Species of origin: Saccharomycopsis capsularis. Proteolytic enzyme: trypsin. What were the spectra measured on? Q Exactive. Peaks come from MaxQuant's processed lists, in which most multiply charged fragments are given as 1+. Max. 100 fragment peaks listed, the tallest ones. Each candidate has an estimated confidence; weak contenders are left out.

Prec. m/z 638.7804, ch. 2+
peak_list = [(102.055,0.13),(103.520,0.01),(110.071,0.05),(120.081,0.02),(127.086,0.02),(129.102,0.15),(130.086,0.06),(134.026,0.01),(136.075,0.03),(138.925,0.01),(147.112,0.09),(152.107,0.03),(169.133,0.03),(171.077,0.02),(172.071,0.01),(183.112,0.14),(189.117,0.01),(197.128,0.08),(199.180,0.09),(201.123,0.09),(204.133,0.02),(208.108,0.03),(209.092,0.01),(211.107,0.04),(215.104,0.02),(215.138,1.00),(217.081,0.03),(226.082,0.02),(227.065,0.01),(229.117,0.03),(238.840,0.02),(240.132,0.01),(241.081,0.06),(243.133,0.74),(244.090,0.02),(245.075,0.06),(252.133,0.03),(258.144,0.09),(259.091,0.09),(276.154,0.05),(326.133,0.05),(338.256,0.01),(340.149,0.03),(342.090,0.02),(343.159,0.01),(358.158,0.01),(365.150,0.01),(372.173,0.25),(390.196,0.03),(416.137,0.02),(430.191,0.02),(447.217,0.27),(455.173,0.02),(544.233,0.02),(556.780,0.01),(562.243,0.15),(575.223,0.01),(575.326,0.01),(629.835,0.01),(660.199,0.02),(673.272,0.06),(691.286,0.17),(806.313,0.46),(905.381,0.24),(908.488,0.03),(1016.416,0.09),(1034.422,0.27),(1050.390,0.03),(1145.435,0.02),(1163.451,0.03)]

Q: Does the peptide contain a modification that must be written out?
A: No, none.

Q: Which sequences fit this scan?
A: LEEVDDEGNEK
Confidence: highly likely
Not ruled out: LEEVDEDGNEK - less likely

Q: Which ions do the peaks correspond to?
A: 102.055 imm. E, 129.102 y1-H2O+, 130.086 y1-NH3+, 147.112 y1+, 172.071 GN internal, 201.123 EV-CO internal, 211.107 EV-H2O internal, 215.138 a2+, 217.081 DE-CO internal, 226.082 NE-H2O internal, 227.065 DE-H2O internal, 229.117 EV internal, 241.081 EE-H2O internal, 243.133 b2+, 244.090 NE internal, 245.075 DE internal, 258.144 y2-H2O+, 259.091 EE internal, 276.154 y2+, 340.149 EEV-H2O internal, 358.158 EEV internal, 372.173 b3+, 390.196 y3+, 416.137 DEGN internal, 430.191 y4-NH3+, 447.217 y4+, 673.272 y6-H2O+, 691.286 y6+, 806.313 y7+, 905.381 y8+, 1016.416 y9-H2O+, 1034.422 y9+

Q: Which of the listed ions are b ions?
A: b2 and b3.